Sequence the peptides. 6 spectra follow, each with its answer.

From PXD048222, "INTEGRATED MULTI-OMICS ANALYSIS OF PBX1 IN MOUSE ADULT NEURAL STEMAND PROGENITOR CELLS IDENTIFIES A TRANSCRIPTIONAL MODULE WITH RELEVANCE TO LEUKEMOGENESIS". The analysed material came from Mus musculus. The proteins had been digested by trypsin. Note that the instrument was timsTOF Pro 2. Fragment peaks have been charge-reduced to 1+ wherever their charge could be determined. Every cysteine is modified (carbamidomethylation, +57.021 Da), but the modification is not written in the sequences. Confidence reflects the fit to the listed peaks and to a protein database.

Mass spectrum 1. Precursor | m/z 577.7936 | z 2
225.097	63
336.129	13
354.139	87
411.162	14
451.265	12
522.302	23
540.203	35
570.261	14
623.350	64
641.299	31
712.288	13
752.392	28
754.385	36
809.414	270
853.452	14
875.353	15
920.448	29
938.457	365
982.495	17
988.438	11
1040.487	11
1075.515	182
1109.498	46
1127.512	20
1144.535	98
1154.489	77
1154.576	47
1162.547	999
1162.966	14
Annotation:
570.261,y4
641.299,y5 +A
754.385,y6 +L
853.452,y7 +V
982.495,y8 +E
1154.576,precursor
Best candidate: TAEVLAHEER
P(correct): 90%
Backbone bonds with an ion: 5 of 9 | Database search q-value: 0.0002 | Stretches of unproven order: T1-A2, H7-R10

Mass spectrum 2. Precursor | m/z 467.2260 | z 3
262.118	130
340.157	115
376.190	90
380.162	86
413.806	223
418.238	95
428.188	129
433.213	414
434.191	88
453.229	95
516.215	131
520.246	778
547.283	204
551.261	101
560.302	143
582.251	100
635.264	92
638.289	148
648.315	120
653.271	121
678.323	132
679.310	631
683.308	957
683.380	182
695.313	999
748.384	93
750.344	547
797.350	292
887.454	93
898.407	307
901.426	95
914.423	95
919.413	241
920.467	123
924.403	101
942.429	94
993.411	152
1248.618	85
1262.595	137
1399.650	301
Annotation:
648.315,y6
1262.595,y11
516.215,b4
653.271,b5 +H
434.191,b7²⁺ +VD
924.403,b8 +G
635.264,b5-H2O
993.411,b9-H2O
1399.650,precursor
Best candidate: HSQYHVDGSLEK
P(correct): 90%
Backbone bonds with an ion: 6 of 11 | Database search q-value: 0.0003 | Stretches of unproven order: S2-Y4, S9-K12

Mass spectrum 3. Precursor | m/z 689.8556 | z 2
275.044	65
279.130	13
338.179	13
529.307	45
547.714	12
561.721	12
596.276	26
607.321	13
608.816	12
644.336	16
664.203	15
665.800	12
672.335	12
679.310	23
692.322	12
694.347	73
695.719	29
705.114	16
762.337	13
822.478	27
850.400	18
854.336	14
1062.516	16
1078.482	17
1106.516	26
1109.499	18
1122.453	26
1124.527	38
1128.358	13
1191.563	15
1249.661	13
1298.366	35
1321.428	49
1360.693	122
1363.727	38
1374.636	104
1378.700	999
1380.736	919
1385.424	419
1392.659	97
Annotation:
529.307,y4
644.336,y5 +D
1249.661,y10
607.321,b5
850.400,b7 +QD
1378.700,precursor
Best candidate: EHLNIQDPEKR
P(correct): 90%
Backbone bonds with an ion: 4 of 10 | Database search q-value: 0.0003 | Stretches of unproven order: H2-I5, P8-R11

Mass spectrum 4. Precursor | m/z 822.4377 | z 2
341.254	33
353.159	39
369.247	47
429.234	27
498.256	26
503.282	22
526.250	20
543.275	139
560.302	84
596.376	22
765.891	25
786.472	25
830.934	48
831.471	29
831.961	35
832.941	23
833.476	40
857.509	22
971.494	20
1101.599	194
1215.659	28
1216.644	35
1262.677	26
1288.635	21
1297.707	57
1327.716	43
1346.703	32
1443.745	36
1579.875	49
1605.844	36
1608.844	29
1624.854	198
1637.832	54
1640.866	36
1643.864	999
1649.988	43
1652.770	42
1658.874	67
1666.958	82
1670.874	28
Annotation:
503.282,y5
560.302,y6 +G
786.472,y8 +LL
857.509,y9 +A
1101.599,y11 +PM[Oxidation]
1215.659,y12 +N
1443.745,y14 +VE
765.891,y15²⁺ +S
429.234,b4
543.275,b5 +N
971.494,b9
526.250,b5-NH3
1643.864,precursor
Best candidate: LSVENPM[Oxidation]ALLGGDALK
P(correct): 99%
Backbone bonds with an ion: 9 of 15 | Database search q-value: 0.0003 | Stretches of unproven order: V3-E4, P6-M7, G12-K16

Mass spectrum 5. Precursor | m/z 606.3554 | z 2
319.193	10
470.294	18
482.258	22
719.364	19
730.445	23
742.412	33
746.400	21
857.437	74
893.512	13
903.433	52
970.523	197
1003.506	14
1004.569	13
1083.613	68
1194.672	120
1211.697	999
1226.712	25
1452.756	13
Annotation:
319.193,y3 +TAK
482.258,y4 +Y
742.412,y6 +FI
857.437,y7 +D
970.523,y8 +I
1083.613,y9 +I
470.294,b4
730.445,b6 +FI
893.512,b7 +Y
1211.697,precursor
Best candidate: KIIDFIYTAK
P(correct): 99%
Backbone bonds with an ion: 6 of 9 | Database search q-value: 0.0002 | Stretches of unproven order: F5-I6, T8-K10

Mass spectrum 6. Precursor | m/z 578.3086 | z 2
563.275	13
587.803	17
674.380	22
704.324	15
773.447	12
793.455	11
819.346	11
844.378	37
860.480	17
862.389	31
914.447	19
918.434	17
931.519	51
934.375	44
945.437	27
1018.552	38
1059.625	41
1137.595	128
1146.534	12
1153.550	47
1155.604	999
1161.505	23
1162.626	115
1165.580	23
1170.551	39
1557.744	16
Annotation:
674.380,y6
773.447,y7 +V
860.480,y8 +S
931.519,y9 +A
1018.552,y10 +S
1155.604,precursor
Best candidate: HSASVSVLAER
P(correct): 90%
Backbone bonds with an ion: 5 of 10 | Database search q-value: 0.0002 | Stretches of unproven order: S6-R11